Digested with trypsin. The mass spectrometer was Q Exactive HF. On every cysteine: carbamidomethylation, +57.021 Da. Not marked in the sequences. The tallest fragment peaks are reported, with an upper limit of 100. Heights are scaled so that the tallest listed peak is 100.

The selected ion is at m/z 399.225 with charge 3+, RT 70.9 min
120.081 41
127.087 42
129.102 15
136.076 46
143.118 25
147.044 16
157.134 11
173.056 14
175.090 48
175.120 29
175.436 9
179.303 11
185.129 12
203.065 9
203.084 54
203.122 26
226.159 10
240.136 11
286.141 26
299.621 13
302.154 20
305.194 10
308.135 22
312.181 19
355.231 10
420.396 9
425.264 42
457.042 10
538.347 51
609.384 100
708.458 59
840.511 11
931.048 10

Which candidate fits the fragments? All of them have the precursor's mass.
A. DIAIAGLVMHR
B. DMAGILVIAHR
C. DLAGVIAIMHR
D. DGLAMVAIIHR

D
Series b and y, matched ions: 2 for A, 3 for B, 2 for C and 9 for D.

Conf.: 99%
Annotated peaks: 157.134 is internal-LA-CO | 173.056 is b2 | 175.090 is internal-AM-CO | 175.120 is y1 | 185.129 is internal-LA | 203.084 is internal-AM | 286.141 is b3 | 302.154 is internal-AMV | 305.194 is y5^2 | 312.181 is y2 | 425.264 is y3 | 538.347 is y4 | 609.384 is y5 | 708.458 is y6